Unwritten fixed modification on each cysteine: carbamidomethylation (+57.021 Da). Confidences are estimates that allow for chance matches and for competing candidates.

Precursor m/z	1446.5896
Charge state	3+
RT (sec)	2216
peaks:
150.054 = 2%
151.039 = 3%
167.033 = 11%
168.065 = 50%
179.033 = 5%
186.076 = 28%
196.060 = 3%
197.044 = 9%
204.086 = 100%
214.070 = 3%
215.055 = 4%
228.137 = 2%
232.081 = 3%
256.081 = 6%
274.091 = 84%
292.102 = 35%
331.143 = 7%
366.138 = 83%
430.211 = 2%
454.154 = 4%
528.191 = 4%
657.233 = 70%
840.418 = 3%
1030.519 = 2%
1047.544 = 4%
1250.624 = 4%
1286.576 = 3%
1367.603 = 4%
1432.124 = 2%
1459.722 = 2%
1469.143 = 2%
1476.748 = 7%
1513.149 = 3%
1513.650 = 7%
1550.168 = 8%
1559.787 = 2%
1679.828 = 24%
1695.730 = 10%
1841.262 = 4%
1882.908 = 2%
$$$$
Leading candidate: none found

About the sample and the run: Protease for the digest: trypsin. Dissociation method: HCD.